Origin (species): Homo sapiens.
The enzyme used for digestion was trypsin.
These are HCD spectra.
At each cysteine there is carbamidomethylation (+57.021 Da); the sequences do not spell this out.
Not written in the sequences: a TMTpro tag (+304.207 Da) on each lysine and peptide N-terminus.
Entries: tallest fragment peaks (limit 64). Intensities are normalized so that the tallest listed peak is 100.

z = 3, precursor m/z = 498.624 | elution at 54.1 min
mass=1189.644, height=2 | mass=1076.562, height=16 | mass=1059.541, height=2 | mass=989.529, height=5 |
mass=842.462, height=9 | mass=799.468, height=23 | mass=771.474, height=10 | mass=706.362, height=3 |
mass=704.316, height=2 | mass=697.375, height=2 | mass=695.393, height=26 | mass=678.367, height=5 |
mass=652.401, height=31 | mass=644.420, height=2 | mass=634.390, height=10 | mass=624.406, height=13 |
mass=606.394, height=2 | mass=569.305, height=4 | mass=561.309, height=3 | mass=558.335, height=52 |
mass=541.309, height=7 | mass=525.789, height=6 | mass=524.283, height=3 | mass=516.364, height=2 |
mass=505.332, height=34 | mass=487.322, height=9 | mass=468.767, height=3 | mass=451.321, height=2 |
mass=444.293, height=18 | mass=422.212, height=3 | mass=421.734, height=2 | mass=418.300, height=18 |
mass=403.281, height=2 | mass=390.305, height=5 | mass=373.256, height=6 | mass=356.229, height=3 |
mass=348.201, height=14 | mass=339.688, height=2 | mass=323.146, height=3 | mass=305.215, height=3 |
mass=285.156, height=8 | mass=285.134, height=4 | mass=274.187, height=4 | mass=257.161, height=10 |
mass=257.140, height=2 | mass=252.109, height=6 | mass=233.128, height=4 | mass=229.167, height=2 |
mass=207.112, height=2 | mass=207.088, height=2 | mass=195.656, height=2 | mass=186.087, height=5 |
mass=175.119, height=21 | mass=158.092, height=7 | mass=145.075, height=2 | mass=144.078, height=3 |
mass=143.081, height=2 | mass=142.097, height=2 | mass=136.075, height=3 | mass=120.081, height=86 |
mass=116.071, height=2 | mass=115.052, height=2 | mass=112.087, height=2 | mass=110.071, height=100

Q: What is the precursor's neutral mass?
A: Taking the proton mass 1.00728 off the m/z and then multiplying by 3 gives 1492.850 Da.

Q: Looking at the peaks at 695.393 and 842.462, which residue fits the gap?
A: Measured gap 147.069 versus residue mass 147.068: a match to phenylalanine (F).

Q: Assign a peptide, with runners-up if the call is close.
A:
  ISFFHNAVVR (very high, 99%)

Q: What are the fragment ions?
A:
H immonium	110.071
F immonium	120.081
y5	558.335
b2	505.332
b3	652.401
y6	695.393
b4	799.468
y1	175.119
y4	444.293
b1	418.300
y9	1076.562
y6²⁺	348.201
a3	624.406
b3-H2O	634.390
a4	771.474
y2-NH3	257.161
y7	842.462
b2-H2O	487.322
int NAV	285.156
y5-NH3	541.309
y1-NH3	158.092
int HN	252.109
b6²⁺	525.789
y3	373.256
int NA	186.087
a1	390.305
y8	989.529
y6-NH3	678.367
int FH	285.134
y2	274.187
b5²⁺	468.767
b7²⁺	561.309
cleaved tag	305.215
int HNAV	422.212
int HNA	323.146
y3-NH3	356.229
y6-NH3²⁺	339.688
y7²⁺	421.734
y9-NH3	1059.541
R-NH3 immonium	112.087
int FH-CO	257.140